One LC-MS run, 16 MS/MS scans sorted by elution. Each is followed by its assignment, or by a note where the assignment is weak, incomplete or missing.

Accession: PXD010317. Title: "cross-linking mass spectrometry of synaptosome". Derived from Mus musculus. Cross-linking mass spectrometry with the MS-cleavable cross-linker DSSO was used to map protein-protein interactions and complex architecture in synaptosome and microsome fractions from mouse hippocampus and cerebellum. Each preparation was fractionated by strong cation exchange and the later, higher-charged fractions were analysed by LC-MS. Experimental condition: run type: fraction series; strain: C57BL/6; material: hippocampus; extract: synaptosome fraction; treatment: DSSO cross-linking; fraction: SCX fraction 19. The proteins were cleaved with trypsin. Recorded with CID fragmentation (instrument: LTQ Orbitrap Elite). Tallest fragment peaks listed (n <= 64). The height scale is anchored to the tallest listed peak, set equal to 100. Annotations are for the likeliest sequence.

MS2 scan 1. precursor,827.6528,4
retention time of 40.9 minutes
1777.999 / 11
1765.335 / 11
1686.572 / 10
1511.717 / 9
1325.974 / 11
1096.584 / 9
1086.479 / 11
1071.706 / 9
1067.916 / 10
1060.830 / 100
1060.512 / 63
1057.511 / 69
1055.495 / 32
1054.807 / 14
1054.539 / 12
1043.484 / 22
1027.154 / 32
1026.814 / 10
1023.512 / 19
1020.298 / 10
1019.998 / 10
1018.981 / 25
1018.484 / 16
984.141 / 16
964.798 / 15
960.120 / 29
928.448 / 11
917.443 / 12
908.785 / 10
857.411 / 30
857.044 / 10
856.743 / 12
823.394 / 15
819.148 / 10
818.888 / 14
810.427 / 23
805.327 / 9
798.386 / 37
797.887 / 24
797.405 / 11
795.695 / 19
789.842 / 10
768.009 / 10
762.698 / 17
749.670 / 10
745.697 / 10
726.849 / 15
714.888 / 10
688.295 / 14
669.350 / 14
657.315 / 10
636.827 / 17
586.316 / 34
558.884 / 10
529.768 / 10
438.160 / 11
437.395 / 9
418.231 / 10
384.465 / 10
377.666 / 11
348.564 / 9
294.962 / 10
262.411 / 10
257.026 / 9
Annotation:
y4 418.231
y6 +PA 586.316
y11 1057.511
y13++ +SK 636.827
y18++ 857.411
y20++ +AA 928.448
y22++ +S[+27.9949]D 1043.484
y27+++ 856.743
y31+++ 960.120
y33+++ +EA 1026.814
y34+++ +T 1060.512
b7 669.350
b9 +AG 797.405
b11 +PE 1023.512
b15++ 726.849
b17++ +AA 797.887
b20++ +PAA 917.443
b22++ +SD 1018.484
precursor-NH3++++ 823.394
b17++ isotope 798.386
b22++ isotope 1018.981
y33+++ isotope 1027.154
Proposed sequence: KTEAPAAAGPEAKS[+27.9949]DAAPAASDSKPSSAEPAPSSK
Estimated confidence: 0.40
Lower-ranked matches: other (0.60)
Measured neutral mass: 3306.582 Da

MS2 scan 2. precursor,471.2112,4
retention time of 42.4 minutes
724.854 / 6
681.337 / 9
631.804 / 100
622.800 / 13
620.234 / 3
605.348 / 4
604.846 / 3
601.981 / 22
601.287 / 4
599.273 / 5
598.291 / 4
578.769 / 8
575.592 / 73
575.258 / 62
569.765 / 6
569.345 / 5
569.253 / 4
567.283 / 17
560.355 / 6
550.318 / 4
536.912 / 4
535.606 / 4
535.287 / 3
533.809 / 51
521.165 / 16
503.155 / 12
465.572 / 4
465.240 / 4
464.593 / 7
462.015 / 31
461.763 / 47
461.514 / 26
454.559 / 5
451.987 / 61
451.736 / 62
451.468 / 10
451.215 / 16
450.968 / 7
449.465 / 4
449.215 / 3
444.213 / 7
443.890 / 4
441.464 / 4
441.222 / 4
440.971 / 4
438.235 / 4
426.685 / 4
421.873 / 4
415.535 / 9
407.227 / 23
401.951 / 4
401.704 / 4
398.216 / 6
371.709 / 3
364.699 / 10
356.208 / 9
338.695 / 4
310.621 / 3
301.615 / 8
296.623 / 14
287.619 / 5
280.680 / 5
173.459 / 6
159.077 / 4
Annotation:
y4 560.355
y4++ 280.680
y8++ 567.283
y9++ +E 631.804
y10++ +V 681.337
y10+++ 454.559
y11++ +S 724.854
y12+++ +C[+57.0215] 536.912
y13+++ +D 575.258
b2 +SA 159.077
b5 +DC[+57.0215]S 521.165
b6 +V 620.234
y9-H2O++ 622.800
b5-H2O 503.155
y13+++ isotope 575.592
Proposed sequence: SADC[+57.0215]SVEEEPW[+31.9898]KREK
Estimated confidence: 0.85
Lower-ranked matches: other (0.15)
PTMs: carbamidomethylation on C4 and dioxidation on W11
Share of listed intensity explained: 38%
Protein: Excitatory amino acid transporter 2 (Slc1a2, P43006)
Taxon: Mus musculus
Measured neutral mass: 1880.816 Da

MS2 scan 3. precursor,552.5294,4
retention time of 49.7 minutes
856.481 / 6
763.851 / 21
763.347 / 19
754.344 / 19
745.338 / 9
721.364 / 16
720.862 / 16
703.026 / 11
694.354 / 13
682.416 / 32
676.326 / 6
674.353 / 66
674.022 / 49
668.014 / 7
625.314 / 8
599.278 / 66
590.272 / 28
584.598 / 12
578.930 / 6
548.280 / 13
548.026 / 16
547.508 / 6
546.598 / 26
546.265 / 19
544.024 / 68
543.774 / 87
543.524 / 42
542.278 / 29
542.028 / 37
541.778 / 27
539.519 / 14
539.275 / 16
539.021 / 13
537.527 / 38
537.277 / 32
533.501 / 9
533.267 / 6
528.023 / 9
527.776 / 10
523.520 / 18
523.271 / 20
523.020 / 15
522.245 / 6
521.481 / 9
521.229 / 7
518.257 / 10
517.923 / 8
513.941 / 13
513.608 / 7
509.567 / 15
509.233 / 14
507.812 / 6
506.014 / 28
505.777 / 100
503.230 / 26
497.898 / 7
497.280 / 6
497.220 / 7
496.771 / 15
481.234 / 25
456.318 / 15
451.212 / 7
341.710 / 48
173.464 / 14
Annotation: nothing assigned
Proposed sequence: unassigned
Measured neutral mass: 2206.088 Da

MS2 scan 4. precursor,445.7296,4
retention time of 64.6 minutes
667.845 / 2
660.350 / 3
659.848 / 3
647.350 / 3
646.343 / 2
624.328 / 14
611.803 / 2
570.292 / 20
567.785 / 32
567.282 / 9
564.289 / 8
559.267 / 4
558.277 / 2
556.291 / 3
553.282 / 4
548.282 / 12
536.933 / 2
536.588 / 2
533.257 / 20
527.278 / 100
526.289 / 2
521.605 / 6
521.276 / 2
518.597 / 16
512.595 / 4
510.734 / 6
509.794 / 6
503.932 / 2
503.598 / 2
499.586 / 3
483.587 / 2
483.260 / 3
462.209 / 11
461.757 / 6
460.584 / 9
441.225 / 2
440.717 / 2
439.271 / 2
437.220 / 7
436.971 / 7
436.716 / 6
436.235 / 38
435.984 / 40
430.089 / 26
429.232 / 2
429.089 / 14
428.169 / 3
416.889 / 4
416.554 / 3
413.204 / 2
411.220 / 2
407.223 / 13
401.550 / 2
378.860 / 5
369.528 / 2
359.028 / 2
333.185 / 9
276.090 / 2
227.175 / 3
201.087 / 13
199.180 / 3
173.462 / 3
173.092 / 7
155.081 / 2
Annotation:
y5 533.257
y6 +I 646.343
y12+++ 460.584
y13+++ +E 503.598
y14+++ +A 527.278
y15+++ +E 570.292
b2 +AE 201.087
b10++ 567.785
b10+++ 378.860
b11++ +I 624.328
b11+++ 416.554
b12++ +A 659.848
b10-NH3++ 559.267
a2 173.092
precursor-H2O++++ 441.225
b11+++ isotope 416.889
y13+++ isotope 503.932
b12++ isotope 660.350
Proposed sequence: AEAEAHRIQQIAEGEK
Estimated confidence: 0.75
Lower-ranked matches: other (0.25)
Measured neutral mass: 1778.889 Da

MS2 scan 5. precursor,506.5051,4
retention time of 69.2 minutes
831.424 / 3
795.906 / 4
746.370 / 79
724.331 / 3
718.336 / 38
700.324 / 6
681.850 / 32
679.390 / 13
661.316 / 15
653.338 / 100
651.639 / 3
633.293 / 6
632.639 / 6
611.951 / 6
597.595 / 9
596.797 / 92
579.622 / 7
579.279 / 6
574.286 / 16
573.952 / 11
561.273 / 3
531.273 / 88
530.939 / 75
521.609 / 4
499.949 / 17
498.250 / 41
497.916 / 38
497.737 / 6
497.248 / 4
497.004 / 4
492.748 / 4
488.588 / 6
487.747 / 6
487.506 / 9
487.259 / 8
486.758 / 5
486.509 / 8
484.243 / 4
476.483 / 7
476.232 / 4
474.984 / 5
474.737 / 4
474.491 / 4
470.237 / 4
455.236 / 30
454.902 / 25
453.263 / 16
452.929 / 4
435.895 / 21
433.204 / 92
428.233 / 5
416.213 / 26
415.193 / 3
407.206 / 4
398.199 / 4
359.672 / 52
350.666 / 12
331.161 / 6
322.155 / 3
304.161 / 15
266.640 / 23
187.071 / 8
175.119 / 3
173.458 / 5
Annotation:
y1 +R 175.119
y2 +E 304.161
y3 +E 433.204
y4++ +V 266.640
y5 +E 661.316
y5++ 331.161
y6 +G 718.336
y6++ 359.672
y7 +L 831.424
y7++ 416.213
y18++++ 474.491
b12++ 561.273
b13++ +A 596.797
b13+++ 398.199
b14++ +L 653.338
b14+++ 435.895
b15++ +G 681.850
b15+++ 454.902
b16++ +E 746.370
b16+++ 497.916
b17++ +V 795.906
b17+++ 530.939
b18+++ +E 573.952
y3-H2O 415.193
y5-H2O++ 322.155
y6-H2O 700.324
y6-H2O++ 350.666
y7-H2O++ 407.206
int GE 187.071
b15+++ isotope 455.236
y18++++ isotope 474.737
y18++++ 2nd isotope 474.984
b16+++ isotope 498.250
b17+++ isotope 531.273
b18+++ isotope 574.286
Proposed sequence: GAPGHALHPGEPALGEVEER
Estimated confidence: 0.90
PTMs: none
Share of listed intensity explained: 84%
Protein: Microtubule-associated protein 1A (Map1a, Q9QYR6)
Taxon: Mus musculus
Measured neutral mass: 2021.991 Da

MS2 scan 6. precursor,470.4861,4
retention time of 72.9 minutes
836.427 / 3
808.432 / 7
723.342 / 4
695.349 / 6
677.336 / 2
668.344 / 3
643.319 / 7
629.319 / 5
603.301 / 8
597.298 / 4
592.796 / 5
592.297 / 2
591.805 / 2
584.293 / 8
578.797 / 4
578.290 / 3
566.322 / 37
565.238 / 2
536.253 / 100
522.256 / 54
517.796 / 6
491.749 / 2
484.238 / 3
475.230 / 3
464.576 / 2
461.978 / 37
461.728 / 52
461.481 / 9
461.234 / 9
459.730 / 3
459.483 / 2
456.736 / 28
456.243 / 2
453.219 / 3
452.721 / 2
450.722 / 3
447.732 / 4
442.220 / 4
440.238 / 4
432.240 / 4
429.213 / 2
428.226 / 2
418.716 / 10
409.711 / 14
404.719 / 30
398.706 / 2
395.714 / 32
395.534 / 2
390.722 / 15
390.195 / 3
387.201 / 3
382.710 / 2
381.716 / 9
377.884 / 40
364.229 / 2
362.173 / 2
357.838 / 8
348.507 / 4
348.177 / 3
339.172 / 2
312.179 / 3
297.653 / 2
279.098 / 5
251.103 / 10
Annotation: nothing assigned
Proposed sequence: none found
Measured neutral mass: 1877.915 Da

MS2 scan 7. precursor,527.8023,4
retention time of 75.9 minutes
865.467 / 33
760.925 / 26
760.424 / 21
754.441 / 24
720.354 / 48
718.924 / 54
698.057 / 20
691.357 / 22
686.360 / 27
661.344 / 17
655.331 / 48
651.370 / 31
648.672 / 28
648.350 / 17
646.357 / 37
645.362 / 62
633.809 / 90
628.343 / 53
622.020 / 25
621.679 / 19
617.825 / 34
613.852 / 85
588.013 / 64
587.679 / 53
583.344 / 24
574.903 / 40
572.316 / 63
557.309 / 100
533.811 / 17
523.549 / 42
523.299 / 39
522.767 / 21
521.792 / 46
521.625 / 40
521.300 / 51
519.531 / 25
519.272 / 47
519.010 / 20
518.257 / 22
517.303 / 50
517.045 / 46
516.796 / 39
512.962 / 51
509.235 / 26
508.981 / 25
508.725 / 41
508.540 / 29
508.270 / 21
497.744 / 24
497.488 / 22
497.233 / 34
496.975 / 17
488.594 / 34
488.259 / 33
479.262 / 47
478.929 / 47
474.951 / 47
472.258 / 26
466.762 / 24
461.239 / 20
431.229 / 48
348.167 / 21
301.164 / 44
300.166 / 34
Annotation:
y5 572.316
y6 +N 686.360
y8++ +TR 472.258
y9++ +V 521.792
y10++ +A 557.309
y11++ +I 613.852
y13++ +PI 718.924
y14++ +A 754.441
y16+++ +PR 587.679
b2 +[+27.9949]-YR 348.167
b4++ +PR 301.164
b9++ 533.811
b10++ +V 583.344
b12+++ +TR 474.951
b13+++ +N 512.962
b16+++ +PQT 621.679
b17+++ +A 645.362
b5-NH3 655.331
b7-NH3 865.467
b13-NH3++ 760.424
precursor-H2O++++ 523.299
precursor-NH3++++ 523.549
y16+++ isotope 588.013
b13-NH3++ isotope 760.925
Proposed sequence: [+27.9949]-YRPRAPIIAVTRNPQTAR
Estimated confidence: 0.85
Lower-ranked matches: other (0.15)
PTMs: formylation on the N-terminus
Share of listed intensity explained: 43%
Protein: Pyruvate kinase PKM (Pkm, P52480)
Taxon: Mus musculus
Measured neutral mass: 2107.180 Da

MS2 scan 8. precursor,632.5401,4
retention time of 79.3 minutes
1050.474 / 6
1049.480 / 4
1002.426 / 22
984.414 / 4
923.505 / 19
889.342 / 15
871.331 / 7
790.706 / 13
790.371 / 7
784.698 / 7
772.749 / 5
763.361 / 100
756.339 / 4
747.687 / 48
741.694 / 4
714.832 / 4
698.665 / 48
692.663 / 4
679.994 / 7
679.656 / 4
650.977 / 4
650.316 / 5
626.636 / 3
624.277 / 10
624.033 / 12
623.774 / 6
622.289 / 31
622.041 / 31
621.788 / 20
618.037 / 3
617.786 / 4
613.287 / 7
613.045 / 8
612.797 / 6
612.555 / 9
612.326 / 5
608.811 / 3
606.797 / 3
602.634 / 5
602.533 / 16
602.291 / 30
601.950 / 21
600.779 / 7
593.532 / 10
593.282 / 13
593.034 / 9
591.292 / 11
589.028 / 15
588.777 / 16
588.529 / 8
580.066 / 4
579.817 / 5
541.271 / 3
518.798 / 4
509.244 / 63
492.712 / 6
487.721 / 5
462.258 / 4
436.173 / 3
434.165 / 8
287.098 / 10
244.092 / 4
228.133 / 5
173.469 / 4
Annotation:
y9++ 600.779
y10++ +V 650.316
y11++ +E 714.832
y12++ +P 763.361
y12+++ 509.244
y17+++ 679.656
y18+++ +G 698.665
y19+++ +F 747.687
y20+++ +Q 790.371
y20++++ 593.034
b2 +[+43.0058]-DQ 287.098
b3 +F 434.165
b8 889.342
b9 +L 1002.426
b8-H2O 871.331
b8-H2O++ 436.173
b9-H2O 984.414
b9-H2O++ 492.712
int VQ 228.133
y20++++ isotope 593.282
y20++++ 2nd isotope 593.532
y17+++ isotope 679.994
y20+++ isotope 790.706
Proposed sequence: [+43.0058]-DQFGSSHSLPEVQQHMREESR
Estimated confidence: 0.30
Lower-ranked matches: other (0.70)
Measured neutral mass: 2526.131 Da

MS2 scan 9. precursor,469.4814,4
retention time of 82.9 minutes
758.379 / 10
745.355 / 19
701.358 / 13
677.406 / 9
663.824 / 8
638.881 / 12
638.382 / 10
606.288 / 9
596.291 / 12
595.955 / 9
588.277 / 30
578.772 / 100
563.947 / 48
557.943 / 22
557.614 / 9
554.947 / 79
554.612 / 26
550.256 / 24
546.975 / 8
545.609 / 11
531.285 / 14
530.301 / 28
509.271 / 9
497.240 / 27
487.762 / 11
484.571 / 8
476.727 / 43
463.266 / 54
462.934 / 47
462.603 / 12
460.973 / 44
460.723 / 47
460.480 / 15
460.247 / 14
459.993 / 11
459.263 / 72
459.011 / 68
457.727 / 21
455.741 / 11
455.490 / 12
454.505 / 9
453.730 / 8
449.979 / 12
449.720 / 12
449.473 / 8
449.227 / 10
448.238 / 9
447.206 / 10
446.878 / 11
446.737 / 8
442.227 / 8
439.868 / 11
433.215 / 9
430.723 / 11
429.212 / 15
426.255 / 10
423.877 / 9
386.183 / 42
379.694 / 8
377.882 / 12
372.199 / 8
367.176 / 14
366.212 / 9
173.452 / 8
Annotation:
y7++ 433.215
y8++ +S 476.727
y9++ +F 550.256
y9+++ 367.176
y10++ +G 578.772
y10+++ 386.183
y11+++ +L 423.877
y12++ +G 663.824
y13++ +Y 745.355
y13+++ 497.240
y15+++ +TV 563.947
b6 606.288
b6-H2O 588.277
b7-H2O 701.358
b8-H2O 758.379
Proposed sequence: ANTVYGLGFSSEHHLS[+27.9949]K
Estimated confidence: 0.40
Lower-ranked matches: ANTVYGLGFSS[+27.9949]EHHLSK (0.30); ANTVYGLGFS[+27.9949]SEHHLSK (0.15); other (0.15)
Protein: Homer protein homolog 1 (Homer1, Q9Z2Y3)
Taxon: Mus musculus
Measured neutral mass: 1873.896 Da

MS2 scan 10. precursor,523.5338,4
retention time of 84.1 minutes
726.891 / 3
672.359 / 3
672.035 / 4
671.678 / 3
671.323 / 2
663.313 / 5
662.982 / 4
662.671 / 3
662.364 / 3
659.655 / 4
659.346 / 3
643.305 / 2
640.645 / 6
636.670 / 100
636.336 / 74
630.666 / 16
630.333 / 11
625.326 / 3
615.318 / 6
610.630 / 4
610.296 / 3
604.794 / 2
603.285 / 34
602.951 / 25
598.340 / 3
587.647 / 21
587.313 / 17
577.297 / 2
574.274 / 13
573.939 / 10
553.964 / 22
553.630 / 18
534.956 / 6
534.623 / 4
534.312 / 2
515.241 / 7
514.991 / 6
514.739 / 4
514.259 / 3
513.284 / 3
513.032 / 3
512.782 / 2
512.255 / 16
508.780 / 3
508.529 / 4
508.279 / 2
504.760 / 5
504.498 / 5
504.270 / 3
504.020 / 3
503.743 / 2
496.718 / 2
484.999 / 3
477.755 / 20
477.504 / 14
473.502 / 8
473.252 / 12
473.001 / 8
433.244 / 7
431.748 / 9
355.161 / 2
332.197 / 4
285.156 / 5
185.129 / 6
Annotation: nothing assigned
Proposed sequence: no peptide assigned
Measured neutral mass: 2090.106 Da

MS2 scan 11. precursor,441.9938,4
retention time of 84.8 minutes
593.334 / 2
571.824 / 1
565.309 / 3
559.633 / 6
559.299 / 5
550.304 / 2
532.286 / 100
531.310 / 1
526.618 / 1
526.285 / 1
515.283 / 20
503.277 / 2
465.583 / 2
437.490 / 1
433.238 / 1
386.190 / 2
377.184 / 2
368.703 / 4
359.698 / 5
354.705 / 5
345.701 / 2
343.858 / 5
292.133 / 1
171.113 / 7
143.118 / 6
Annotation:
y9++ 515.283
y9+++ 343.858
y10++ +L 571.824
y12+++ +HD 465.583
y13+++ +L 503.277
y14+++ +S 532.286
y15+++ +V 565.309
b2 +AV 171.113
b7++ 368.703
b7-H2O++ 359.698
a2 143.118
precursor-H2O++++ 437.490
Proposed sequence: AVSLHDLPARPTAFNR
Estimated confidence: 0.85
Lower-ranked matches: other (0.15)
PTMs: none
Share of listed intensity explained: 83%
Protein: Transmembrane and coiled-coil domains protein 2 (Tmcc2, Q80W04)
Taxon: Mus musculus
Measured neutral mass: 1763.946 Da

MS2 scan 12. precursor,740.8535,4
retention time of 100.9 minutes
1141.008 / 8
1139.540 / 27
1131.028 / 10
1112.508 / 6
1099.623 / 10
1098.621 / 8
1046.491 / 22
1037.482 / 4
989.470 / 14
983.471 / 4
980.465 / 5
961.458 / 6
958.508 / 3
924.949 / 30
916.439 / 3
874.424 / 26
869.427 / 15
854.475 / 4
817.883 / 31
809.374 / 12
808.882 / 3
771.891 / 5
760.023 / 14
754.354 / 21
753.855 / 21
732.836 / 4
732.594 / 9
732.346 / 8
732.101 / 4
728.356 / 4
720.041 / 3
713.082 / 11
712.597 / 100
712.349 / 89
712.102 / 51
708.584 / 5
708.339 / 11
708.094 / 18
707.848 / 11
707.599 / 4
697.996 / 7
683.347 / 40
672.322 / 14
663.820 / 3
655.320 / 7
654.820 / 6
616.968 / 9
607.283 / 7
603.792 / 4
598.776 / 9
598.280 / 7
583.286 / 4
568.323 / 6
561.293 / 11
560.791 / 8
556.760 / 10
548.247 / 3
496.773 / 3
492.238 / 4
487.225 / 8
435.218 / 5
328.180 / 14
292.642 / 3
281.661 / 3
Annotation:
y4++ 281.661
y10++ 603.792
y11++ +H 672.322
y12++ +Y 753.855
y13++ +Q 817.883
y14++ +L 874.424
y14+++ 583.286
y15++ +T 924.949
y15+++ 616.968
y16++ +E 989.470
y17++ +N 1046.491
y17+++ 697.996
y18++ +W 1139.540
y18+++ 760.023
b4 487.225
b5++ +P 292.642
b6 +V 683.347
b7 +W 869.427
b7++ 435.218
b8 +N 983.471
b8++ 492.238
b9 +E 1112.508
b9++ 556.760
b10++ +T 607.283
b11++ +L 663.820
y13-H2O++ 808.882
y15-NH3++ 916.439
y16-H2O++ 980.465
y17-H2O++ 1037.482
y18-NH3++ 1131.028
b9-NH3++ 548.247
b10-H2O++ 598.280
b10-NH3++ 598.776
b11-H2O++ 654.820
b11-H2O++ isotope 655.320
y12++ isotope 754.354
Proposed sequence: NTRN[+0.9840]PVWNETLQYHGITEEDMQRK
Estimated confidence: 0.55
Lower-ranked matches: N[+0.9840]TRNPVWNETLQYHGITEEDMQRK (0.45)
Protein: Rabphilin-3A (Rph3a, P47708)
Taxon: Mus musculus
Measured neutral mass: 2959.385 Da

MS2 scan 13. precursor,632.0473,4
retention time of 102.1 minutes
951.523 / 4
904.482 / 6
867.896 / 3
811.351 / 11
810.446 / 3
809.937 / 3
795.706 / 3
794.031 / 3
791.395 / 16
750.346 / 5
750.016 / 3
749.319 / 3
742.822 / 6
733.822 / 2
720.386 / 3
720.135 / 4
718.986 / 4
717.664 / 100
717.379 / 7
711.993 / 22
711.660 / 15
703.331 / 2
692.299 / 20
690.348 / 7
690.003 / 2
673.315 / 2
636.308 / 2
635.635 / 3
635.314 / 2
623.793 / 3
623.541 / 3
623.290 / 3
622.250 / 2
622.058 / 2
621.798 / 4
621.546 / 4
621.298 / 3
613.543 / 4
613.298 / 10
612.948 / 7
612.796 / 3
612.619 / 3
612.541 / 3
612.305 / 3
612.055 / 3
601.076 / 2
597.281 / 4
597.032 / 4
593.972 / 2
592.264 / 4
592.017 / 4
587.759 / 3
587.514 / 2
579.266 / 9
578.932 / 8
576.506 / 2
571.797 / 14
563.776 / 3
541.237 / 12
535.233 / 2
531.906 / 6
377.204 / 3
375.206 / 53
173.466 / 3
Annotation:
y3 +PMK 375.206
y6 +SLD 690.348
y7 +T 791.395
y8 +L 904.482
y10++ +TH 571.797
y16+++ 635.314
b5 622.250
b11++ 692.299
b12++ +T 742.822
b13++ +H 811.351
b13+++ 541.237
b14++ +L 867.896
b14+++ 578.932
b15+++ +T 612.619
b18+++ +SLD 717.664
b19+++ +P 750.016
y6-NH3 673.315
b12-H2O++ 733.822
b14+++ isotope 579.266
b15+++ isotope 612.948
b19+++ isotope 750.346
Proposed sequence: [+43.0058]-SYRGDREAFEETHLTSLDPMK
Estimated confidence: 0.35
Lower-ranked matches: other (0.65)
Measured neutral mass: 2524.160 Da

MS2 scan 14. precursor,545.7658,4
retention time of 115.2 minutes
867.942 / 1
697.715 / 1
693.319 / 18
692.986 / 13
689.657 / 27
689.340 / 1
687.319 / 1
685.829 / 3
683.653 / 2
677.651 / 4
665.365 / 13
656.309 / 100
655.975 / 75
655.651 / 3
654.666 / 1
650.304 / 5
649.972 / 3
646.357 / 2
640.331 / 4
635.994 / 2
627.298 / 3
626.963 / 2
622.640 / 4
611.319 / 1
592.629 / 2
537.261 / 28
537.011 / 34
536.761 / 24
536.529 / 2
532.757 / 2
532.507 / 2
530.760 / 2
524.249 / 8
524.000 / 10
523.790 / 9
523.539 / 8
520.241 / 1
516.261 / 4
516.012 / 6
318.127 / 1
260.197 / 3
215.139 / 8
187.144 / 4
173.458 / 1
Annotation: nothing assigned
Proposed sequence: no peptide assigned
Measured neutral mass: 2179.034 Da

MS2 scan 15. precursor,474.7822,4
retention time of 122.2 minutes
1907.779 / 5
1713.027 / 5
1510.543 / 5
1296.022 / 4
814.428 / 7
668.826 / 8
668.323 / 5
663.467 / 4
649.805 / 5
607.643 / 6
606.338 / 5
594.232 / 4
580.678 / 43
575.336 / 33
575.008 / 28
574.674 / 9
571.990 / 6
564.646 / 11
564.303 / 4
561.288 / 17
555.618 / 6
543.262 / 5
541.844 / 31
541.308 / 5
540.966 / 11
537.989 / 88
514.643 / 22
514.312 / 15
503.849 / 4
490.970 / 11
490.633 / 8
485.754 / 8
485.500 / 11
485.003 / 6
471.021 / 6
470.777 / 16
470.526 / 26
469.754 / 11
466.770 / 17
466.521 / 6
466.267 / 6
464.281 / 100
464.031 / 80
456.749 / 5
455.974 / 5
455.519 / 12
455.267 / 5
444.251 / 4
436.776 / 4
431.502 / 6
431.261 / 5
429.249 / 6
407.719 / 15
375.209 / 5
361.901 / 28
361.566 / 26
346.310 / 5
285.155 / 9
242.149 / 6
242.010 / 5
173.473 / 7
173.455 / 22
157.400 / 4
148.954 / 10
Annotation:
y7++ 436.776
y9++ +PI 541.844
y9+++ 361.566
y12+++ +HLH 490.633
y13+++ +A 514.312
y14+++ +A 537.989
y15+++ +Q 580.678
b2 +[+43.0058]-LQ 285.155
b7 814.428
b7++ 407.719
b15+++ 574.674
precursor-NH3++++ 470.526
y9+++ isotope 361.901
precursor-NH3++++ isotope 470.777
y12+++ isotope 490.970
y13+++ isotope 514.643
Proposed sequence: [+43.0058]-LQAAHLHPIAIFIRPR
Estimated confidence: 0.30
Lower-ranked matches: other (0.70)
Measured neutral mass: 1895.100 Da

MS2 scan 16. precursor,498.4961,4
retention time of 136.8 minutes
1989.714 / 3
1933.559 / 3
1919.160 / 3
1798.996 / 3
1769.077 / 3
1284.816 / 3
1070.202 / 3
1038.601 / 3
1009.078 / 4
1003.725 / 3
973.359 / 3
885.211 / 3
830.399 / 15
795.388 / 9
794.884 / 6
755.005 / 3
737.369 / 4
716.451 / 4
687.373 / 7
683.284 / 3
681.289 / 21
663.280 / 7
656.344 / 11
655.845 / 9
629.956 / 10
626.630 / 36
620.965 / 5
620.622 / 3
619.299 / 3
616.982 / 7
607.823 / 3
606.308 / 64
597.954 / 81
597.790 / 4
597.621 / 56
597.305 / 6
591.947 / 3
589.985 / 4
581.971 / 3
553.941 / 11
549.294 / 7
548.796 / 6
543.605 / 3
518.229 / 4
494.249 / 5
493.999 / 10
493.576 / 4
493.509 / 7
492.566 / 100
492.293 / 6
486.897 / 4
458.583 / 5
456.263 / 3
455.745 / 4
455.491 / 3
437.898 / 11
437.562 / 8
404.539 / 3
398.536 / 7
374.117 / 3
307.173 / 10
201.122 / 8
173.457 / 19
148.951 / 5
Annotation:
y9++ 548.796
y10++ +S[+27.9949] 606.308
y10+++ 404.539
y11++ +V 655.845
y11+++ 437.562
y12++ +Y 737.369
y13++ +D 794.884
y14++ +A 830.399
y14+++ 553.941
y15+++ +M 597.621
y16+++ +S 626.630
b2 +IS 201.122
b5 +MAD 518.229
b6 +Y 681.289
y10-H2O++ 597.305
y10-NH3++ 597.790
b6-H2O 663.280
precursor-H2O++++ 493.999
precursor-NH3++++ 494.249
y11+++ isotope 437.898
y9++ isotope 549.294
y15+++ isotope 597.954
y11++ isotope 656.344
y13++ isotope 795.388
Proposed sequence: ISMADYVS[+27.9949]GELEHVTRR
Estimated confidence: 0.85
Lower-ranked matches: other (0.15)
PTMs: formylation on S8
Share of listed intensity explained: 59%
Protein: ATP-dependent 6-phosphofructokinase, liver type (Pfkl, P12382)
Taxon: Mus musculus
Measured neutral mass: 1989.955 Da